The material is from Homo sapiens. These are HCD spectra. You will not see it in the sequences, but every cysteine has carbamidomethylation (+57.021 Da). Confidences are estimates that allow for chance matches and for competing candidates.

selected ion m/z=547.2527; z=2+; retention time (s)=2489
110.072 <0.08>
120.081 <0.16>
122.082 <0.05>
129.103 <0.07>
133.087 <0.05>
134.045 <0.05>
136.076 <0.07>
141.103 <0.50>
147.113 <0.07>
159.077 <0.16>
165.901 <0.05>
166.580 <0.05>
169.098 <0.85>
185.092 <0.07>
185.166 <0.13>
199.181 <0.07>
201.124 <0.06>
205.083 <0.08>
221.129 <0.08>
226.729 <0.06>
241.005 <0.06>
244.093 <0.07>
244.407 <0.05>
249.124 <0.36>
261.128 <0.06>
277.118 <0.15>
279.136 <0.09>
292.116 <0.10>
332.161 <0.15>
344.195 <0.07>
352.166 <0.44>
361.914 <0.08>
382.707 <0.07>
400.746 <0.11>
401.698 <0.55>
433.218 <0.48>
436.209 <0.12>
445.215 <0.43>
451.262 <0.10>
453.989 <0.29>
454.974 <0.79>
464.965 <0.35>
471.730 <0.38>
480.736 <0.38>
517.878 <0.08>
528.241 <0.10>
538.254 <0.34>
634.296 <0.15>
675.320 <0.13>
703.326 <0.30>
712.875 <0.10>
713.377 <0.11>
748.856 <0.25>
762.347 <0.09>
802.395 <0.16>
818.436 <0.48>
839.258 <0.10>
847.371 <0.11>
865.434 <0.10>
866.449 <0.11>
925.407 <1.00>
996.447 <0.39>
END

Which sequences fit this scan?
PAYSFHVSAD 0.99

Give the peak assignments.
immonium H (110.072); immonium F (120.081); y1 (134.045); immonium Y (136.076); a2 (141.103); int SA (159.077); b2 (169.098); y2 (205.083); y3 (292.116); b3 (332.161); b6²⁺ (352.166); b7²⁺ (401.698); b8-H2O²⁺ (436.209); b8²⁺ (445.215); b9-H2O²⁺ (471.730); b9²⁺ (480.736); y5 (528.241); parent-H2O²⁺ (538.254); y6 (675.320); b6 (703.326); y7 (762.347); b7 (802.395); y8 (925.407); y9 (996.447)